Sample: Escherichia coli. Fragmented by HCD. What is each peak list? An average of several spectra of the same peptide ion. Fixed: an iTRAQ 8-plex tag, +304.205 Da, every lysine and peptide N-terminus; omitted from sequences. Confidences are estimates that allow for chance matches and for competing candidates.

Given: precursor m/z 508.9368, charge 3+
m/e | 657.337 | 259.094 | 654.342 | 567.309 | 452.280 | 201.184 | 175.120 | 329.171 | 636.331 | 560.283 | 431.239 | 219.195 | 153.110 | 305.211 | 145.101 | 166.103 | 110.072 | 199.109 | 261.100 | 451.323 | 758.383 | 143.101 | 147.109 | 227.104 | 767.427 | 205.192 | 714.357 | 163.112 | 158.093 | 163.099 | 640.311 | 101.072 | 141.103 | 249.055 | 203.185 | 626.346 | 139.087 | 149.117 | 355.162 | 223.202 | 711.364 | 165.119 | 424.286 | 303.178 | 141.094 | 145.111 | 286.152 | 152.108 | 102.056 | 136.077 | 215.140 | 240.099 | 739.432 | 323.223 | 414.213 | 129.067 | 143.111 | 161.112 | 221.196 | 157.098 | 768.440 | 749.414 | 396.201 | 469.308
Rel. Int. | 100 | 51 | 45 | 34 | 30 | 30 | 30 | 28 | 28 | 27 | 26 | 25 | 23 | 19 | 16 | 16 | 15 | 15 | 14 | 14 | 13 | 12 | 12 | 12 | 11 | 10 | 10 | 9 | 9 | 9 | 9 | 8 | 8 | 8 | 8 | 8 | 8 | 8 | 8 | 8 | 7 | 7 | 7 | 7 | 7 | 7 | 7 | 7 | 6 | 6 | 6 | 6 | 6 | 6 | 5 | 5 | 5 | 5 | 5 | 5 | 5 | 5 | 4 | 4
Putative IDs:
* FN[Deamidated]SLTPEQQR (confidence 0.99)
Explained intensity: 56%; Taxon: Escherichia coli; Order not shown by the fragments: none
Fragment ions: 657.337: y5 | 654.342: b3 | 567.309: b2 | 452.280: b1 | 175.120: y1 | 329.171: y5²⁺ | 636.331: b3-H2O | 560.283: y4 | 431.239: y3 | 305.211: tag ion | 199.109: int TP | 758.383: y6 | 227.104: int PE | 767.427: b4 | 158.093: y1-NH3 | 640.311: y5-NH3 | 101.072: imm Q | 626.346: a3 | 355.162: int PEQ | 424.286: a1 | 303.178: y2 | 286.152: y2-NH3 | 102.056: imm E | 215.140: int LT | 739.432: a4 | 414.213: y3-NH3 | 768.440: b4 isotope | 749.414: b4-H2O